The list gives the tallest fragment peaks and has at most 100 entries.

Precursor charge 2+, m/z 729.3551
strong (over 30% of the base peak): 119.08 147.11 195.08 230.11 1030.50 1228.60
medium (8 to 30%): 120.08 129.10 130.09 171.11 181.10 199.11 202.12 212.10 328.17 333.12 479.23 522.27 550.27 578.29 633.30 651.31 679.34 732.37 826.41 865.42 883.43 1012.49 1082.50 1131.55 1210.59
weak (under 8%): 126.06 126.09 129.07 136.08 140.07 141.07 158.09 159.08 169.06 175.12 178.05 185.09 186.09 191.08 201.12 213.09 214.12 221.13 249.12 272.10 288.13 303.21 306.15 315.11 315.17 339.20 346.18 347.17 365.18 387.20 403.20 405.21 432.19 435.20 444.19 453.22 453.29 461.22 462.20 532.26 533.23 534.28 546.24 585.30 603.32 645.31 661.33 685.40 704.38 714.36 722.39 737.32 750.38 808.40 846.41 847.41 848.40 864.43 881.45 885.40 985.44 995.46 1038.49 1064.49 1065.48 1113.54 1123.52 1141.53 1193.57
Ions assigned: 147.11 = y1+ +K; 365.18 = y2+ +W(diox); 479.23 = y3+ +N; 578.29 = y4+ +V; 679.34 = y5+ +T; 826.41 = y6+ +F; 883.43 = y7+ +G; 1030.50 = y8+ +F; 1131.55 = y9+ +T; 1228.60 = y10+ +P; 230.11 = b2+ +TQ; 129.10 = y1-H2O+; 130.09 = y1-NH3+; 347.17 = y2-H2O+; 462.20 = y3-NH3+; 661.33 = y5-H2O+; 808.40 = y6-H2O+; 865.42 = y7-H2O+; 1012.49 = y8-H2O+; 1113.54 = y9-H2O+; 1210.59 = y10-H2O+; 212.10 = b2-H2O+; 213.09 = b2-NH3+; 202.12 = a2+; 171.11 = int PT-CO; 181.10 = int PT-H2O; 199.11 = int PT; 201.12 = int TV; 214.12 = int VN; 221.13 = int TF-CO; 249.12 = int TF; 288.13 = int TFG-H2O; 306.15 = int TFG; 315.17 = int TVN; 328.17 = int PTF-H2O; 333.12 = int NW(diox); 346.18 = int PTF; 403.20 = int PTFG; 405.21 = int GFTV; 432.19 = int VNW(diox); 453.22 = int TFGF; 533.23 = int TVNW(diox); 550.27 = int PTFGF; 651.31 = int PTFGFT; 120.08 = F immonium
Proposed peptides:
* TQPTFGFTVNW(diox)K (confidence 0.90)
Elemental formula: C68H96N16O20
Error: -2.1 ppm
From protein: Avidin (AVD, P02701)
Protein positions: 84-95
Measured neutral mass: 1456.696 Da

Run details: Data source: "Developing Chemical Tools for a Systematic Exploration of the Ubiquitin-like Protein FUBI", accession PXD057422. The sample originates from Homo sapiens. Sample conditions: strain: HEK293T; material: cell lysate pulldown; extract: neutravidin affinity pulldown. Digest: trypsin. Data acquired on Orbitrap Exploris 480. Peaks come from MaxQuant's processed lists, in which most multiply charged fragments are given as 1+.